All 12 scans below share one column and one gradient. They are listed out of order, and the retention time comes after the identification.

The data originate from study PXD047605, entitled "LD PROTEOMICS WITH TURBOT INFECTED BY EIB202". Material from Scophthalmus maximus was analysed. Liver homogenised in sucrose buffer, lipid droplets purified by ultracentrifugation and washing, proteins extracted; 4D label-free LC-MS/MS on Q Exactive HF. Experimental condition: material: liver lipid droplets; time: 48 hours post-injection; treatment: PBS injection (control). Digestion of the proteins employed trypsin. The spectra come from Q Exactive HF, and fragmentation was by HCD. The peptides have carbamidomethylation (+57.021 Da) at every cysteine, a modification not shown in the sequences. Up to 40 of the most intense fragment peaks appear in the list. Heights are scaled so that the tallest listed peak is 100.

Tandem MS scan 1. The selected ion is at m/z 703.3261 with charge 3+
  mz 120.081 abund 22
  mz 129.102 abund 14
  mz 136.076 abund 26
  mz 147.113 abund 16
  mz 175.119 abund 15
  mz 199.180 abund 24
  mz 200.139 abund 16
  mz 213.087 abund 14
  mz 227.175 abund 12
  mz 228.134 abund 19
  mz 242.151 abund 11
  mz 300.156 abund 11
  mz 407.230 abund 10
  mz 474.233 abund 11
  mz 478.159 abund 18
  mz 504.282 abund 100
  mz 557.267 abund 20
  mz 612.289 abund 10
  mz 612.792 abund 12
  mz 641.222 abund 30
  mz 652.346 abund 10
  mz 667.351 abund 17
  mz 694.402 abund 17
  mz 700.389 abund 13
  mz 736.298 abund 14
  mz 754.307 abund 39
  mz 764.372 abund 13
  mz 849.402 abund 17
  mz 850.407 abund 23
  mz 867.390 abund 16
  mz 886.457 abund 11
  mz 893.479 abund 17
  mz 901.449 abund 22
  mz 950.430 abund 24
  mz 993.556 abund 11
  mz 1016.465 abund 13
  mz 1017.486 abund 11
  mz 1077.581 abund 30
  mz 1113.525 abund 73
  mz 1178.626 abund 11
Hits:
1) DSQM(ox)YLIQPDSFYPPYK	0.99
What each peak is: y4 (504.28) | y9 (1113.53) | b6 (754.31) | b5 (641.22) | Y immonium (136.08) | internal LI-CO (199.18) | F immonium (120.08) | y7 (901.45) | y9++ (557.27) | b4 (478.16) | y5 (667.35) | b7 (867.39) | y1 (147.11) | b6-H2O (736.30) | internal PD (213.09) | y1-H2O (129.10) | y8 (1016.47) | y10-H2O++ 13C (612.79) | internal LI (227.18) | internal IQ (242.15) | y10-H2O++ (612.29) | y3 (407.23)
RT: 60.5 min

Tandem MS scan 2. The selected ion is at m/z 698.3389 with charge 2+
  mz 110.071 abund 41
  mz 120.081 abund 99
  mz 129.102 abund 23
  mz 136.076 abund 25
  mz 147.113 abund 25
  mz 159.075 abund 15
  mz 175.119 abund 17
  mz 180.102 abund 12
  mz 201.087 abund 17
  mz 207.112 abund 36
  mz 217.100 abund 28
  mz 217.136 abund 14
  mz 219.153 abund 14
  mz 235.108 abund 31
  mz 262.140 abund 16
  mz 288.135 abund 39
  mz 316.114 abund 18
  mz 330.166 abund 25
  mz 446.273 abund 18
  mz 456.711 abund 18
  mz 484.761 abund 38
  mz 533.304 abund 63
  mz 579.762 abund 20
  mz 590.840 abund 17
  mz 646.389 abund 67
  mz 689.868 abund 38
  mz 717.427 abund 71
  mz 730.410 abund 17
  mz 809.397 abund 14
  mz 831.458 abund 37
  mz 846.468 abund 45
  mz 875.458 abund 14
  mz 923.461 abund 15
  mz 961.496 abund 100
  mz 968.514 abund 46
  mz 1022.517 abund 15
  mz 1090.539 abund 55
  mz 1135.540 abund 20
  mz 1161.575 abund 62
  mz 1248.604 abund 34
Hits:
1) FSAEDEALSSIAR	0.99
What each peak is: y9 (961.50) | F immonium (120.08) | y7 (717.43) | y6 (646.39) | y5 (533.30) | y11 (1161.58) | y10 (1090.54) | y8 (846.47) | b3-H2O (288.14) | a2 (207.11) | y12 (1248.60) | b2 (235.11) | b2-H2O (217.10) | y4 (446.27) | internal AED (316.11) | internal AE (201.09) | y1 (175.12) | internal SA (159.08)
RT: 38.3 min

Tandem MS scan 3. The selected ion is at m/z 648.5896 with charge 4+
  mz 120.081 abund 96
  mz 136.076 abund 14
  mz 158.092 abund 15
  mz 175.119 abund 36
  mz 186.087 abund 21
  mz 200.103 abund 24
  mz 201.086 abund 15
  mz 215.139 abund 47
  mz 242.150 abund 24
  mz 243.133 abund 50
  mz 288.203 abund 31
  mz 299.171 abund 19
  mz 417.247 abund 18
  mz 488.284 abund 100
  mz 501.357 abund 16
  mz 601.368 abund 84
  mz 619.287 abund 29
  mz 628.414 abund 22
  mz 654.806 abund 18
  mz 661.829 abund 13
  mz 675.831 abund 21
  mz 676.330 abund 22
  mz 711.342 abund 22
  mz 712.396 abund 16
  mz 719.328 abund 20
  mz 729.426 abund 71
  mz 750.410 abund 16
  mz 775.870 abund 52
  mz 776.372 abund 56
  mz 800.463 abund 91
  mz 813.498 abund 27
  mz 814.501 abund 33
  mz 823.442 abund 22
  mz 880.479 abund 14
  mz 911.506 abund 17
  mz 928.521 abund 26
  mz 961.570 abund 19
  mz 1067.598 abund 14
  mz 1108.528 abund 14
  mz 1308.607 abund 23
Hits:
1) IEGDVTEIHDQIAELQAQIAELR	0.99
What each peak is: y4 (488.28) | y7 (800.46) | y5 (601.37) | y6 (729.43) | b14++ 13C (776.37) | b14++ (775.87) | b2 (243.13) | a2 (215.14) | y1 (175.12) | y2 (288.20) | b11++ (619.29) | y8 (928.52) | internal QI (242.15) | internal QA (200.10) | b12++ 13C (676.33) | b12++ (675.83) | y3 (417.25) | y6-NH3 (712.40) | y1-NH3 (158.09) | internal AE (201.09)
RT: 76.5 min

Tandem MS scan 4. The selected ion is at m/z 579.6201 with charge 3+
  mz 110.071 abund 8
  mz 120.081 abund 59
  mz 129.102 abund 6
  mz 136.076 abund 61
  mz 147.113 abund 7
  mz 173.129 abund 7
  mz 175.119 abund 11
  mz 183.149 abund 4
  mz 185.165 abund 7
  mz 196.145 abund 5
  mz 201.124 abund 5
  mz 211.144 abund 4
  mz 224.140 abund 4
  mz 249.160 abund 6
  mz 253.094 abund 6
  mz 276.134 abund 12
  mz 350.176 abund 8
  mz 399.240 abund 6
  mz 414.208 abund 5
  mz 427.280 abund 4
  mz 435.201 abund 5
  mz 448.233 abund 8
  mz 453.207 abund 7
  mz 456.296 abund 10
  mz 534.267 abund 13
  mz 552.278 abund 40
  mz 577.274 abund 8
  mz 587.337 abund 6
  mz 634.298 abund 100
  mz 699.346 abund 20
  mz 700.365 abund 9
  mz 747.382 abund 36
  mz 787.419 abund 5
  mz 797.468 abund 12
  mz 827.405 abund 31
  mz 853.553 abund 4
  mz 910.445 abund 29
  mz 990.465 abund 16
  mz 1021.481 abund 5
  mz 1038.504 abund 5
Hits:
1) HDVTVFQYIGELCR	0.99
What each peak is: y5 (634.30) | Y immonium (136.08) | F immonium (120.08) | b5 (552.28) | y6 (747.38) | b7 (827.41) | y7 (910.45) | b6 (699.35) | b8 (990.47) | b5-H2O (534.27) | internal FQ (276.13) | y1 (175.12) | b6++ (350.18) | y4 (577.27) | y3 (448.23) | H immonium (110.07) | internal VT-CO (173.13) | b4 (453.21) | b2 (253.09) | b7++ (414.21) | internal VT (201.12) | b4-H2O (435.20) | y8 (1038.50) | y8-NH3 (1021.48)
RT: 59.6 min

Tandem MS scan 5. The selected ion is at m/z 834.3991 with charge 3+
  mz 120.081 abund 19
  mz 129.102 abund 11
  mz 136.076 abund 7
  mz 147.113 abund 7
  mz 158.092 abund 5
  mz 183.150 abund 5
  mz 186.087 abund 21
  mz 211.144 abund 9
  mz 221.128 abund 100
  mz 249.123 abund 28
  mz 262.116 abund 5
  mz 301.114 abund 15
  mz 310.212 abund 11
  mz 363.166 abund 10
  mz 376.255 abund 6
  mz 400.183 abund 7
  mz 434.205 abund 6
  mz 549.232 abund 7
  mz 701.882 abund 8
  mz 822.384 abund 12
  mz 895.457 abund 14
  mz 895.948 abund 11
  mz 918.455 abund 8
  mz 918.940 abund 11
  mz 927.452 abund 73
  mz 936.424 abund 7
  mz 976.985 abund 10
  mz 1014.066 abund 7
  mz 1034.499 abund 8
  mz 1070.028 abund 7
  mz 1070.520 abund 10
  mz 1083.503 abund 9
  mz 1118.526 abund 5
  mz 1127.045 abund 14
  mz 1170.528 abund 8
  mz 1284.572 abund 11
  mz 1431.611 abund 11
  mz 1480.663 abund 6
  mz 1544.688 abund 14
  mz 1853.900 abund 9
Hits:
1) TFNADVPLVLM(ox)NSFNTDDDTKK	0.99
What each peak is: a2 (221.13) | y16++ (927.45) | b2 (249.12) | internal NA (186.09) | F immonium (120.08) | internal NAD (301.11) | y13 (1544.69) | y16-CH4SO++ (895.46) | y20++ (1127.05) | y7 (822.38) | y1-H2O (129.10) | y11 (1284.57) | y16-NH3++ (918.94) | y12 (1431.61) | internal VPL (310.21) | y17++ (976.99) | b3 (363.17) | y9 (1083.50) | y16 (1853.90) | internal PL (211.14) | y18++ (1034.50) | y10 (1170.53) | y16-H2O++ (918.46) | b5 (549.23) | y8 (936.42) | internal NADV (400.18) | y1 (147.11) | y3 (376.26) | b4 (434.21) | internal NA-CO (158.09) | y20-NH3++ (1118.53) | internal PL-CO (183.15)
RT: 57.2 min

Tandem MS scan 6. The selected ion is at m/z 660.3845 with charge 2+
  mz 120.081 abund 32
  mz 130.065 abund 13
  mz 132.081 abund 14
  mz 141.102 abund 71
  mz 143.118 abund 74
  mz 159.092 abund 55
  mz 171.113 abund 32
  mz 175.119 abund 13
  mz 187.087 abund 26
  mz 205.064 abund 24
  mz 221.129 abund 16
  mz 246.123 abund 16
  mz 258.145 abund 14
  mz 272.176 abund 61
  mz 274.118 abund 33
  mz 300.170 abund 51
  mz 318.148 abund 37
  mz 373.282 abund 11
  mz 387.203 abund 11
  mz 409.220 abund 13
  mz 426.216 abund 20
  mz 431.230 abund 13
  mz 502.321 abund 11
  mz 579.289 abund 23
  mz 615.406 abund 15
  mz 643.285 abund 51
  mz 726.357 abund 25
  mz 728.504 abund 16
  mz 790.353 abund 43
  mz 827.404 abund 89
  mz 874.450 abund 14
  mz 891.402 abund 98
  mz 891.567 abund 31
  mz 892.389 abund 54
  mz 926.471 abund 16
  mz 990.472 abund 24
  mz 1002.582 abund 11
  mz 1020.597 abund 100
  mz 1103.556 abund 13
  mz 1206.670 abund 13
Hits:
1) LWEYLLELLK	0.99
What each peak is: y8 (1020.60) | a2 (272.18) | W immonium (159.09) | b2 (300.17) | y7 (891.57) | y6 (728.50) | y5 (615.41) | y9 (1206.67) | y4 (502.32) | y3 (373.28) | y8-H2O (1002.58)
Likely co-fragmented peptide: GLSWILGM(ox)LVTFSM(ox)AYR [z=3] - b2 (171.11) | y1 (175.12) | b3 (258.15) | y3 (409.22) | y5 (643.29) | y6 (790.35) | b8 (874.45) | y7 (891.40) | y8 (990.47) | y9 (1103.56)
RT: 86.4 min

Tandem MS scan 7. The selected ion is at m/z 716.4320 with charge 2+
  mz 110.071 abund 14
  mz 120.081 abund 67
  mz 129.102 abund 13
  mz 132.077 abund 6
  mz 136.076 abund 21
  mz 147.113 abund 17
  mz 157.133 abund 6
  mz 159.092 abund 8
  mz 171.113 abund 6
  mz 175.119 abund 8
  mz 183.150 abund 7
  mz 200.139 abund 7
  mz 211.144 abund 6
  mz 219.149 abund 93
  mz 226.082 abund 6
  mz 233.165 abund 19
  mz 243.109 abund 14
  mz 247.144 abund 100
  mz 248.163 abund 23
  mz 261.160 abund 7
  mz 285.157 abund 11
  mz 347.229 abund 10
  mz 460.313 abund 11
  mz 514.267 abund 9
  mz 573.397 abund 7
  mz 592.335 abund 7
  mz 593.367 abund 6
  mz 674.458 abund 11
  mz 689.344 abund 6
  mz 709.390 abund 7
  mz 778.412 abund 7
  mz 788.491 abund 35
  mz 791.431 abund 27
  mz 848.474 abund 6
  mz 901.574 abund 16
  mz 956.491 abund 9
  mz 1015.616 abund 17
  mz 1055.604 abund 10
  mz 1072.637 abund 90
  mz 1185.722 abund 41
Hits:
1) VFIGNLNTLLVTK	0.99
What each peak is: b2 (247.14) | a2 (219.15) | y10 (1072.64) | F immonium (120.08) | y11 (1185.72) | y7 (788.49) | y2 (248.16) | internal FI-CO (233.17) | y1 (147.11) | y9 (1015.62) | y8 (901.57) | y1-H2O (129.10) | y4 (460.31) | internal IGN (285.16) | y3 (347.23) | y10-NH3 (1055.60) | b5-NH3 (514.27) | internal FI (261.16) | y5 (573.40) | y11++ (593.37) | internal IG (171.11)
RT: 66.8 min

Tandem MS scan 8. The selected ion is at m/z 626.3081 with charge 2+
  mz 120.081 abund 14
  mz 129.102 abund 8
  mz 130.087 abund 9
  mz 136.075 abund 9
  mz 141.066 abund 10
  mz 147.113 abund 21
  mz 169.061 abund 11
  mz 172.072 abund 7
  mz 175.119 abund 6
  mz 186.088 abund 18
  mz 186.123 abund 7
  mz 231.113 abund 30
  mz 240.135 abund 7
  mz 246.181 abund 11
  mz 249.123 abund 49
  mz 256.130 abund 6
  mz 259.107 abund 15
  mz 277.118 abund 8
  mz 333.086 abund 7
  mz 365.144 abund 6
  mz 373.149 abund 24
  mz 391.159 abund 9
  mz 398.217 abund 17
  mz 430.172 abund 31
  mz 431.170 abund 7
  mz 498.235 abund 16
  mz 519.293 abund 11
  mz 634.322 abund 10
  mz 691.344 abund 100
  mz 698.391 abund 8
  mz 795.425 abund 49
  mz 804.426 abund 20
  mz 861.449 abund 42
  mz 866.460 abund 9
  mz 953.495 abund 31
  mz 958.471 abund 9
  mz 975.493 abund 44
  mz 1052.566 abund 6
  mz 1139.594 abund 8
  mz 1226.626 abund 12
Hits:
1) EFNGLGDCLVK	0.99
What each peak is: y6 (691.34) | a2 (249.12) | y9 (975.49) | y8 (861.45) | b4-H2O (430.17) | b3-H2O (373.15) | y1 (147.11) | y7 (804.43) | b2-H2O (259.11) | F immonium (120.08) | y4 (519.29) | y2 (246.18) | y5 (634.32) | y1-NH3 (130.09) | y9-NH3 (958.47) | b3 (391.16) | y1-H2O (129.10) | b2 (277.12) | internal GDC (333.09) | internal NG (172.07)
RT: 37.5 min

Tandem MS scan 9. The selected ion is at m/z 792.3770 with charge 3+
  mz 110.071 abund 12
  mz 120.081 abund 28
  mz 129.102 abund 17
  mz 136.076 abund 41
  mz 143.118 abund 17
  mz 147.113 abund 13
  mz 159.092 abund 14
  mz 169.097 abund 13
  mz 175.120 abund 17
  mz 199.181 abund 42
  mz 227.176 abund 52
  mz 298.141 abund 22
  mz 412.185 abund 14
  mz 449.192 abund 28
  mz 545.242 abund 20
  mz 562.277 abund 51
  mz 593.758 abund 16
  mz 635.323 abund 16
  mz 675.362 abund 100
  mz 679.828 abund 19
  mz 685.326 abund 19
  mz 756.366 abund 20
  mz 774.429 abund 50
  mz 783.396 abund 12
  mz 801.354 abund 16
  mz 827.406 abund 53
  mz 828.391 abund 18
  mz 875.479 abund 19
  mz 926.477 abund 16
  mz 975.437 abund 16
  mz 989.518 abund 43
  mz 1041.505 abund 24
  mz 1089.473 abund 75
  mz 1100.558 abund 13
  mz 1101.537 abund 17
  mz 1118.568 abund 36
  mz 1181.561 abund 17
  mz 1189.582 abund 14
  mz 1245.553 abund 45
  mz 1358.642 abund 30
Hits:
1) FPVFSM(ox)SYNPAENTVLLCNR	0.99
What each peak is: y5 (675.36) | b9 (1089.47) | internal LL (227.18) | y4 (562.28) | y6 (774.43) | y8 (989.52) | internal LL-CO (199.18) | Y immonium (136.08) | y9 (1118.57) | y3 (449.19) | F immonium (120.08) | internal PAE (298.14) | y7 (875.48) | y1 (175.12) | y9-NH3 (1101.54) | y11-NH3++ (635.32) | b8 (975.44) | internal NPAE (412.19) | internal PA (169.10) | y9-H2O (1100.56)
RT: 63.7 min

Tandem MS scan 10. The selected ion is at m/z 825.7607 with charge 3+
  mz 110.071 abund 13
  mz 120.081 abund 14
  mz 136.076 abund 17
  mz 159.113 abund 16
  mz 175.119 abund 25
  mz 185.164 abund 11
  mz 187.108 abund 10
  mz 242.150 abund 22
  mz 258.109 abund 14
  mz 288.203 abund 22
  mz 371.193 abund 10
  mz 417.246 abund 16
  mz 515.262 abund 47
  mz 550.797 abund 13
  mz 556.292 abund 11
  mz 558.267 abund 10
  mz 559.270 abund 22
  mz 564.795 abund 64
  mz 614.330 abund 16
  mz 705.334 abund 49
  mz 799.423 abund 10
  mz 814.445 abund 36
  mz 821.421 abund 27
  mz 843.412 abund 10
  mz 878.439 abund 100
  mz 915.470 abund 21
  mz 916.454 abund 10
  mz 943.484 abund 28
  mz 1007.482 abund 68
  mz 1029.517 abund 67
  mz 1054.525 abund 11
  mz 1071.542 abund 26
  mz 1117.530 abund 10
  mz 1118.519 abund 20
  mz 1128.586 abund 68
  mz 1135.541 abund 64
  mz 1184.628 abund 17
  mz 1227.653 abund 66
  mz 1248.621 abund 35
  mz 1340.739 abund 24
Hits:
1) SVYAHFPINVVIQEGGTM(ox)VEIR	0.99
What each peak is: y8 (878.44) | y9 (1007.48) | b10 (1128.59) | b9 (1029.52) | b11 (1227.65) | b10++ (564.80) | y10 (1135.54) | b6 (705.33) | b9++ (515.26) | y8-CH4SO (814.45) | y11 (1248.62) | y9-CH4SO (943.48) | y7 (821.42) | y10-CH4SO (1071.54) | y1 (175.12) | b12 (1340.74) | internal IQ (242.15) | y10-H2O++ (559.27) | y2 (288.20) | b8 (915.47) | y10-NH3 (1118.52) | y11-CH4SO (1184.63) | Y immonium (136.08) | y3 (417.25) | a2 (159.11) | b11++ (614.33) | F immonium (120.08) | internal QE (258.11) | H immonium (110.07) | y10-H2O (1117.53) | b14++ (799.42) | internal IQE (371.19) | b5 (558.27) | b2 (187.11)
RT: 63.1 min

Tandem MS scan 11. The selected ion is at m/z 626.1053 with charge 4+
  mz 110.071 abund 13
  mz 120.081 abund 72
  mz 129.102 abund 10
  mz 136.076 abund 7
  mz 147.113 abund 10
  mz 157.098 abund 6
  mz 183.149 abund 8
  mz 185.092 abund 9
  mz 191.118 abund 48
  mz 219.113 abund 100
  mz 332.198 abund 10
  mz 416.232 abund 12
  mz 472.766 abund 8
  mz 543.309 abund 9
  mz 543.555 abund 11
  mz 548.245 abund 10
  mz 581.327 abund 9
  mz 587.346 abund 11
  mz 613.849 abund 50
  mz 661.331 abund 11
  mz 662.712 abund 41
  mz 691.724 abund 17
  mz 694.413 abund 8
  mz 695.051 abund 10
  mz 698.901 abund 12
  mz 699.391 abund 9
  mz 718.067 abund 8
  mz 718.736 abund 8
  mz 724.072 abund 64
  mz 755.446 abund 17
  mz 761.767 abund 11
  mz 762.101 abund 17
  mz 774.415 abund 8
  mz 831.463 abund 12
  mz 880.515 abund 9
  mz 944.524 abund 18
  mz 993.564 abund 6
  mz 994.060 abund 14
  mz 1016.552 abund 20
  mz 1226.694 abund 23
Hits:
1) FALPSPEHILGLPIGQHIYLSAK	0.99
What each peak is: b2 (219.11) | F immonium (120.08) | y20+++ (724.07) | y11++ (613.85) | a2 (191.12) | y18+++ (662.71) | y11 (1226.69) | y9 (1016.55) | y19+++ (691.72) | y21+++ 13C (762.10) | y14++ (755.45) | y18++ 13C (994.06) | H immonium (110.07) | y7 (831.46) | y13++ (698.90) | internal PSPEHI (661.33) | y16+++ (587.35) | y21+++ (761.77) | y20++++ 13C (543.56) | y1 (147.11) | y1-H2O (129.10) | b3 (332.20) | internal PSPEH (548.25) | y5 (581.33) | y20++++ (543.31) | internal PS (185.09) | y16++ (880.52) | y6 (694.41) | Y immonium (136.08) | internal PS-CO (157.10) | y18++ (993.56)
RT: 72.7 min

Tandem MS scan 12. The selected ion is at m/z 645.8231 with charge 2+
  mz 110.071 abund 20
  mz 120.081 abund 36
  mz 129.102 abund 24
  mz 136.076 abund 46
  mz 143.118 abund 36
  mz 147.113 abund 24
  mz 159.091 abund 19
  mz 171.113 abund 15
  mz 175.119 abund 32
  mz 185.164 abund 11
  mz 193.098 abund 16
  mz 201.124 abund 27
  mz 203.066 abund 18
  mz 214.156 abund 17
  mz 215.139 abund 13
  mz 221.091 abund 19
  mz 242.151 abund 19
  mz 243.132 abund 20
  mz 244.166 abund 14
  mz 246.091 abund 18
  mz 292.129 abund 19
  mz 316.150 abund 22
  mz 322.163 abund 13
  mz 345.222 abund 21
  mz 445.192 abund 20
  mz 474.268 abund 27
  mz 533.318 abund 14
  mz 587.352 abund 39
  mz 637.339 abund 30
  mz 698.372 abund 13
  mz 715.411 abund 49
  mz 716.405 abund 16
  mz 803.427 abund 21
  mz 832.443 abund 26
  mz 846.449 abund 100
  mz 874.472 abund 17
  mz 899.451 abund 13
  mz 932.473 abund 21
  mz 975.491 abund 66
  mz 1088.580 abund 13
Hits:
1) SDLEMQIEGLR	0.99
What each peak is: y7 (846.45) | y8 (975.49) | y6 (715.41) | y5 (587.35) | internal GL-CO (143.12) | y1 (175.12) | y4 (474.27) | b3 (316.15) | y3 (345.22) | b4 (445.19) | internal LE (243.13) | internal QI (242.15) | b2 (203.07) | internal QI-CO (214.16) | internal GL (171.11) | internal LE-CO (215.14) | y9 (1088.58)
RT: 43.1 min